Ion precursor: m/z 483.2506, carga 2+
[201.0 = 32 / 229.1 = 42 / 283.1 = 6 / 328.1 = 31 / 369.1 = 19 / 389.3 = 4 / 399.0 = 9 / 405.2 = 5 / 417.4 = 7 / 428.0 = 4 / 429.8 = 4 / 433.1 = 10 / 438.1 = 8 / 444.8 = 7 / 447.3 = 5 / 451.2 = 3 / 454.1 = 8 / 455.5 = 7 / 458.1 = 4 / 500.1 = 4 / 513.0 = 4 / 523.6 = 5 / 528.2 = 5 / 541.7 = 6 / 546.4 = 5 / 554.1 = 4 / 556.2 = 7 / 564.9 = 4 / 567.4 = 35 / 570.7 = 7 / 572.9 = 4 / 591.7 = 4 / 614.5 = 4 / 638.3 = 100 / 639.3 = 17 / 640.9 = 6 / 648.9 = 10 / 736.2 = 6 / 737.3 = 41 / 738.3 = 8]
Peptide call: DLVAEKYGA, 99%
Modified residues: none
Elemental formula: C43H68N10O15
Theoretical neutral mass: 964.4866 Da
Precursor mass error: +0.1 ppm
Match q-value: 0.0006
Protein match: Dihydrofolate reductase (dfr1, P36591)
Residues the ladder does not order: D1-L2, K6-A9
Matched peaks:
[201.0 = 32 a2 / 229.1 = 42 b2 / 283.1 = 6 unknown / 328.1 = 31 b3 / 369.1 = 19 y7^2+ / 389.3 = 4 unknown / 399.0 = 9 b4 / 405.2 = 5 unknown / 417.4 = 7 unknown / 428.0 = 4 unknown / 429.8 = 4 unknown / 433.1 = 10 unknown / 438.1 = 8 y4 / 444.8 = 7 unknown / 447.3 = 5 unknown / 451.2 = 3 unknown / 454.1 = 8 unknown / 455.5 = 7 unknown / 458.1 = 4 unknown / 500.1 = 4 unknown / 513.0 = 4 unknown / 523.6 = 5 unknown / 528.2 = 5 b5 / 541.7 = 6 unknown / 546.4 = 5 unknown / 554.1 = 4 unknown / 556.2 = 7 unknown / 564.9 = 4 unknown / 567.4 = 35 y5 / 570.7 = 7 unknown / 572.9 = 4 unknown / 591.7 = 4 unknown / 614.5 = 4 unknown / 638.3 = 100 y6 / 639.3 = 17 y6 iso1 / 640.9 = 6 unknown / 648.9 = 10 unknown / 736.2 = 6 unknown / 737.3 = 41 y7 / 738.3 = 8 y7 iso1]

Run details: The sample derives from Schizosaccharomyces pombe OY26. Conditions of this sample: strain: oy26; material: whole cell lysate; extract: in-gel digest with AspN. Digestion enzyme: Asp-N. Run on LTQ Orbitrap Elite, fragmented with CID. Fragment m/z values are accurate only to about 0.5.